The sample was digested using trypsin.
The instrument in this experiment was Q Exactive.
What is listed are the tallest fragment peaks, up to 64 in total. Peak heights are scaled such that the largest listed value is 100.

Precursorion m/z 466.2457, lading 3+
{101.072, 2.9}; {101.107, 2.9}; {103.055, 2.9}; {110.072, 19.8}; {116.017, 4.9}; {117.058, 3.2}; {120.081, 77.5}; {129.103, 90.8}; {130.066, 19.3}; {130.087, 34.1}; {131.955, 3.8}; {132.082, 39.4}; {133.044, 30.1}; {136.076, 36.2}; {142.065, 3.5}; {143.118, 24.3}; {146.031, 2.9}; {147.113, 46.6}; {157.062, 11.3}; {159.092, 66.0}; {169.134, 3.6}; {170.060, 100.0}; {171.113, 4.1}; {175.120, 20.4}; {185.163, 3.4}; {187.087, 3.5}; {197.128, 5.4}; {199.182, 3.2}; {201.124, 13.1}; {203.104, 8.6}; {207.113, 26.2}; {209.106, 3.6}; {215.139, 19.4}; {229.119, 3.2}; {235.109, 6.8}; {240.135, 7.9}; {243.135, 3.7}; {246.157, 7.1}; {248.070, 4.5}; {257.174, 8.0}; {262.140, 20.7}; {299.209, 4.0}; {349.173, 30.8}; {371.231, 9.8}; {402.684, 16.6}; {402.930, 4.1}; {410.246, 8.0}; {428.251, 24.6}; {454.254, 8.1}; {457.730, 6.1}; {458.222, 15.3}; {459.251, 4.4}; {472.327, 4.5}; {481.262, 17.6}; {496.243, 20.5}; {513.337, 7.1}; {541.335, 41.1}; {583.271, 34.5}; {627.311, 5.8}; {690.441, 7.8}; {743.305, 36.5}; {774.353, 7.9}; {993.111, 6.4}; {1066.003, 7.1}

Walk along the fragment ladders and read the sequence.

Precursor m/z 466.2457, charge 3+, neutral mass 1395.715 Da.

Reading from the C-terminal end, the y series starts at water plus a proton (19.018):
y1 147.113: +128.095 = K
y2 262.140: +115.027 = D
y3 349.173: +87.033 = S
y4 496.243: +147.070 = F
y5 583.271: +87.028 = S
y6 743.305: +160.034 = C(+57.02)
Mass difference, last y ion to MH+: 653.42 = an unassigned stretch

Take a proton (1.007) as the start and read the b series from the N-terminus:
b2 171.113: +170.106 = a gap that may be A + V, or G + L/I (this step gives no order)
b3 299.209: +128.096 = K
b4 428.251: +129.042 = E
b5 541.335: +113.084 = L/I

Across the two ladders, b 541.335 to the complement of y 743.305: 113.09 = L/I

Combined: [gap 170.106]KELLC(cam)SFSDK. These steps give only the mass of each gap. Each L may be isoleucine.

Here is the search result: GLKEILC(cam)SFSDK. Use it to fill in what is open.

170.106: GL, 170.106 by calculation
The peptide's calculated mass is 1395.707 Da.

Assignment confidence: very high
Fragment annotation:
101.107  K immonium
120.081  F immonium
129.103  y1-H2O
130.087  y1-NH3
133.044  C(cam) immonium
143.118  a2
147.113  y1
171.113  b2
262.140  y2
299.209  b3
349.173  y3
371.231  int LKE
428.251  b4
496.243  y4
513.337  a5
541.335  b5
583.271  y5
743.305  y6